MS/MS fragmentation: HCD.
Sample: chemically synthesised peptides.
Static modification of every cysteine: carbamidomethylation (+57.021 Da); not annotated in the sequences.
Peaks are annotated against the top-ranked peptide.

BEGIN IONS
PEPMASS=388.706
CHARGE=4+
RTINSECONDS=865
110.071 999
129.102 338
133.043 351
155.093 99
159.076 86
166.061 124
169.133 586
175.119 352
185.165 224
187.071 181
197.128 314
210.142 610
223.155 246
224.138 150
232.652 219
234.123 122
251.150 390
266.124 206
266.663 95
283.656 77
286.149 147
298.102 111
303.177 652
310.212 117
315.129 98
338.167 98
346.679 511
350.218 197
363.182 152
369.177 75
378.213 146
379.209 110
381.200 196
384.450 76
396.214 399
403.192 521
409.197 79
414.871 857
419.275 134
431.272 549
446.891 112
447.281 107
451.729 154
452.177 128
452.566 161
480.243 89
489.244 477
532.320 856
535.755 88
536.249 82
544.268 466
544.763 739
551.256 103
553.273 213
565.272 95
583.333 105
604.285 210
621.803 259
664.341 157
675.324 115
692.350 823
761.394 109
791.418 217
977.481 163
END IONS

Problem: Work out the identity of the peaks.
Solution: 110.071 = imm(H) | 133.043 = imm(C(cam)) | 159.076 = internal GE-CO | 169.133 = a2 | 175.119 = y1 | 187.071 = internal GE | 197.128 = b2 | 223.155 = internal LH-CO | 224.138 = b4^2 | 251.150 = internal LH | 266.124 = internal HQ | 266.663 = y4^2 | 286.149 = y2-NH3 | 303.177 = y2 | 310.212 = b3 | 315.129 = internal QGE | 338.167 = y5-NH3^2 | 346.679 = y5^2 | 350.218 = internal VLH | 379.209 = internal LHQ | 381.200 = b7^2 | 384.450 = precursor-NH3^4 | 396.214 = y6^2 | 414.871 = y10^3 | 431.272 = y3 | 451.729 = y7-H2O^2 | 452.566 = y11^3 | 480.243 = y8-H2O^2 | 489.244 = y8^2 | 532.320 = y4 | 544.268 = y9-H2O^2 | 544.763 = y9-NH3^2 | 553.273 = y9^2 | 621.803 = y10^2 | 675.324 = y5-NH3 | 692.350 = y5 | 761.394 = b7 | 791.418 = y6 | 977.481 = y8

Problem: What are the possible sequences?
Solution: PVLHQGEVCTKQR (near certain)

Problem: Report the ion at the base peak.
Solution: m/z 110.071 is identified as imm(H), representing the immonium ion of histidine.

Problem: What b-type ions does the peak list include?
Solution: b2, b3, b4 and b7.

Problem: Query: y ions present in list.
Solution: y1, y2, y3, y4, y5, y6, y8, y9, y10 and y11.

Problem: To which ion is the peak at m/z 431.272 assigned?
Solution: At m/z 431.272: y3, corresponding to the last 3 residues (KQR), charge 1+.